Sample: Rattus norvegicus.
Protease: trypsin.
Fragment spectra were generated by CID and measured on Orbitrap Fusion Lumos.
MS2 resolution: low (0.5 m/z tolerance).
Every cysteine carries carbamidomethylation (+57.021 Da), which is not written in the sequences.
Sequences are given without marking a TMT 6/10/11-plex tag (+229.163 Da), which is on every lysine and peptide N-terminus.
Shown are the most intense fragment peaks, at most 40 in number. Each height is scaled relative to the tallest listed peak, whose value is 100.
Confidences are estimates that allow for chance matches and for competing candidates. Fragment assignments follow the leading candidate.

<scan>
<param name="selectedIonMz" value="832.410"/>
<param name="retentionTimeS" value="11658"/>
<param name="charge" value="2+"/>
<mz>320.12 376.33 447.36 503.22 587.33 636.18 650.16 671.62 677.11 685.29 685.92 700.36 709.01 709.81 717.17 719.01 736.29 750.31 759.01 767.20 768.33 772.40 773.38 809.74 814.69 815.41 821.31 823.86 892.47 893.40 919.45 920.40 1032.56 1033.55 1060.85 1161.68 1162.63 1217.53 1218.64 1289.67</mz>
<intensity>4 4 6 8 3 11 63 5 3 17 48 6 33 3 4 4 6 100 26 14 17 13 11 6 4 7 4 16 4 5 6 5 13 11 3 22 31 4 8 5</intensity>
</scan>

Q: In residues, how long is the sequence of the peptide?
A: The peptide has 13 residues.

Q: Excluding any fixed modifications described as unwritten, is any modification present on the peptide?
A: Modifications to report: none.

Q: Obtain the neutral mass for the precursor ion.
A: With 1.00728 as the proton mass, (m/z − 1.00728) × 2 = 1662.805 Da.

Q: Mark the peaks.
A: 503.22 is y(4), 650.16 is b(10)²⁺, 685.29 is b(11)²⁺, 750.31 is b(12)²⁺, 772.40 is b(6), 892.47 is y(7), 919.45 is b(7), 1032.56 is b(8), 1161.68 is b(9)

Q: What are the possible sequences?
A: DIAAGDFIEHAEF
Confidence: 99%

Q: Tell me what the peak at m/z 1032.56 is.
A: That peak, m/z 1032.56, is b(8): the first 8 residues (DIAAGDFI), charge 1+.

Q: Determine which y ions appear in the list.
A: y4 and y7.

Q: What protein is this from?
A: Guanylate kinase (Guk1, A6HEY0), residues 85 to 97.

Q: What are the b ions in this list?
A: b6, b7, b8, b9, b10, b11 and b12.